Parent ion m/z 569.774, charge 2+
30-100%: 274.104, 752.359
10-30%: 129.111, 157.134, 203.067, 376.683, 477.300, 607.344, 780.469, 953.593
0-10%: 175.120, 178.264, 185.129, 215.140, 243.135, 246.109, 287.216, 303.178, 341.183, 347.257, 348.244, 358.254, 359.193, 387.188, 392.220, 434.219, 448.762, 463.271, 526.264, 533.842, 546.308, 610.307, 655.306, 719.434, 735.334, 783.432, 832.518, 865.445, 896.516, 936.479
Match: SDALPESYTR
Confidence: 99%
Modifications: none | Chemical formula: C48H75N13O19 | Theoretical neutral mass: 1137.5302 Da | Cleavages seen: 6 of 9 | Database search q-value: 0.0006 | Protein: GTPase Der (der, Q2K5L2) | Protein's organism: Rhizobium etli | Residues whose order the peaks leave open: S1-D2, S7-T9
Fragment ions: 175.120 y1 | 526.264 y4 | 655.306 y5 | 752.359 y6 | 376.683 y6++ | 865.445 y7 | 936.479 y8 | 203.067 b2 | 274.104 b3 | 387.188 b4 | 735.334 y6-NH3 | 246.109 a3 | 359.193 a4 | 157.134 int AL-CO | 185.129 int AL

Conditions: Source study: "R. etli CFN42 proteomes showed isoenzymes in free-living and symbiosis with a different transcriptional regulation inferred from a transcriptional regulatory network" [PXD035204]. The origin of the sample is Rhizobium etli CFN 42. Recorded for this sample: strain: CFN42; material: free-living cells; setting: free-living culture; time: 6 h growth; medium: minimal medium with ammonium chloride and succinate. Proteins were digested with trypsin. Instrument: LTQ, HCD.